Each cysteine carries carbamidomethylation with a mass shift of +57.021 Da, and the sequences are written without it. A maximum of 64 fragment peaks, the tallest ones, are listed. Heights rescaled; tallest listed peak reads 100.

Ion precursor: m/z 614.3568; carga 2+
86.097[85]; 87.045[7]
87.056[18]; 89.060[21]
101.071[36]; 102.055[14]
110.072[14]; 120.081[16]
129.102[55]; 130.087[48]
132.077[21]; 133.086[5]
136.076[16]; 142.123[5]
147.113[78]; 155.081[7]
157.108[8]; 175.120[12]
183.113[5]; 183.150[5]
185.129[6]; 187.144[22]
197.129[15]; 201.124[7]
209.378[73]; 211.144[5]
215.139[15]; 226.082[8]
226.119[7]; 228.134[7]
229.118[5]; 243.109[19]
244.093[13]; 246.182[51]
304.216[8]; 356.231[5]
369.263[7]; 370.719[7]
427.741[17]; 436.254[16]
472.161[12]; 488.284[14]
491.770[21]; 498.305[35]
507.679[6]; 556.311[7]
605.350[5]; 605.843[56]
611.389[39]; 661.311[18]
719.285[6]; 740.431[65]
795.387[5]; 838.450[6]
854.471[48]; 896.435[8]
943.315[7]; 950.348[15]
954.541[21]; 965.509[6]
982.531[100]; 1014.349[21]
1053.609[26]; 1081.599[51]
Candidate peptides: {"RLVELENQVK": "very strong"}
Elemental formula: C53H94N16O17; Explained intensity: 70%; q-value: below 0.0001; Protein match: PAS sensor domain-containing protein (H16_B1710, Q0K0H9); Residues: 133-142; Species: Cupriavidus necator
Peaks accounted for: 982.531 [b8], 86.097 [imm L/I], 147.113 [y1], 740.431 [b6], 605.843 [prec-NH3++], 129.102 [y1-H2O], 246.182 [y2], 1081.599 [b9], 130.087 [y1-NH3], 854.471 [b7], 611.389 [b5], 101.071 [imm Q], 498.305 [b4], 1053.609 [a9], 491.770 [b8++], 954.541 [a8], 243.109 [int(NQ)], 87.056 [imm N], 427.741 [b7++], 488.284 [y4], 102.055 [imm E], 244.093 [int(EN)], 226.082 [int(EN-H2O)], 201.124 [int(VE-CO)], 370.719 [b6++], 228.134 [int(QV)], 369.263 [b3], 965.509 [b8-NH3], 605.350 [prec-H2O++], 229.118 [int(VE)], 356.231 [y3-H2O]

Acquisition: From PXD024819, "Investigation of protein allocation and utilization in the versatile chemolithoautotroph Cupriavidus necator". The sample is from Cupriavidus necator H16. Conditions of this sample: strain: H16 (DSM 428); genome: GCA_000009285.2; material: whole cells; setting: chemostat steady state; medium: minimal medium, ammonium limitation (fructose carbon source); dilution rate: 0.25 per hour. Cleaved with trypsin. The fragmentation method was HCD, and the measurements were made on Q Exactive HF.